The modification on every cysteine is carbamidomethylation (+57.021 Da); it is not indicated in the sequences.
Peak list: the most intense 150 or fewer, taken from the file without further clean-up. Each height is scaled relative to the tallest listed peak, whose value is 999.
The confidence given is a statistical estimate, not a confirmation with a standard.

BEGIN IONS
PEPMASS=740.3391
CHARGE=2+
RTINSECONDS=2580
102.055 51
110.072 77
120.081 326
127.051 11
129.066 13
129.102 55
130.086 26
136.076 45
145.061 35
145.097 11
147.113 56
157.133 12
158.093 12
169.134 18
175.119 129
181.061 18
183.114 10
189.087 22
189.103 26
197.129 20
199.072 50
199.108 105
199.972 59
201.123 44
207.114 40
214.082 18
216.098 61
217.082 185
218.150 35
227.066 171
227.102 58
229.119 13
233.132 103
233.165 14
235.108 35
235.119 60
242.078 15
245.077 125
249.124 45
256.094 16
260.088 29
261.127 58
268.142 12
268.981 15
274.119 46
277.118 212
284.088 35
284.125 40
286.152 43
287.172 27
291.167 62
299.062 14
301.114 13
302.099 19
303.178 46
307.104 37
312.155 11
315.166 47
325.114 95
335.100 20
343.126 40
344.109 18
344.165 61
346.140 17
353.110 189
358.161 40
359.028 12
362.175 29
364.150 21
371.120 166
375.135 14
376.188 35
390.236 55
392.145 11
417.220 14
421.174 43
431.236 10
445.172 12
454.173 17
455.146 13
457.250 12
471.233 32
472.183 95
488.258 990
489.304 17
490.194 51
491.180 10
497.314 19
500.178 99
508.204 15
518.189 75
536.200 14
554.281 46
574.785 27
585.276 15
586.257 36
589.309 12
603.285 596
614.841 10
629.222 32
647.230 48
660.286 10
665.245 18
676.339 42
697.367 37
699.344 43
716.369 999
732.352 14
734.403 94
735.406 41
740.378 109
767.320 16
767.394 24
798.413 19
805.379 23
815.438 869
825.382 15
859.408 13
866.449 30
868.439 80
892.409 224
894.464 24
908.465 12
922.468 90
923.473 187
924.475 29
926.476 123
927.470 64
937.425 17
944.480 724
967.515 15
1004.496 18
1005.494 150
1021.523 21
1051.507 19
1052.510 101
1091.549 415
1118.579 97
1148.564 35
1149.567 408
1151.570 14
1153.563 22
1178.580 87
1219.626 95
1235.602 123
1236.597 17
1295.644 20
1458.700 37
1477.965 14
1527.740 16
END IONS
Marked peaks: a1 (102.055), Imm-F (120.081), internal-GS-H2O (127.051), internal-GS (145.061), y1-NH3 (158.093), y1 (175.119), internal-EV-CO (201.123), internal-SF-CO (207.114), a2 (217.082), b2-H2O (227.066), internal-EV (229.119), internal-SF (235.108), internal-DGS-H2O (242.078), b2 (245.077), internal-FE-CO (249.124), internal-DGS (260.088), internal-FE (277.118), b3-H2O (284.088), y2-NH3 (286.152), internal-DGQ (301.114), b3 (302.099), y2 (303.178), internal-SFE-H2O (346.140), internal-SFE (364.150), b4-H2O (371.120), internal-FEV (376.188), internal-GSFE (421.174), y3 (431.236), y4-NH3 (471.233), y4 (488.258), a5 (508.204), b5-H2O (518.189), b5 (536.200), y5-H2O (585.276), y5-NH3 (586.257), y5 (603.285), b6-H2O (647.230), b6 (665.245), y6-NH3 (699.344), y6 (716.369), y7-NH3 (798.413), y7 (815.438), y8-H2O (926.476), y8 (944.480), y9 (1091.549), y10 (1178.580), y11 (1235.602), y11 13C (1236.597)
Peptide: EDGSFEVIDGQQR
How sure: 99%
Elemental formula: C61H94N18O25; Calculated monoisotopic mass: 1478.6638 Da; Intensity explained: 60%; Bond coverage: 11 of 12; Protein match: DUF262 domain-containing protein (FUT82_14575, A0AAE6IVG4); Observed mass: 1478.664 Da
Probable co-eluting peptide: M[Oxidation]LTLLSESGGTAQR, 2+, precursor 740.38. Ions: b2 (261.127), b3 (362.175), y6 (589.309), y7 (676.339), y8 (805.379), y9 (892.409), b10 (1005.494), y11 (1118.579), y12 (1219.626)

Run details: Sample conditions: organism: Treponema phagedenis; material: cell pellet. Proteolytic enzyme: trypsin. Spectra from Q Exactive.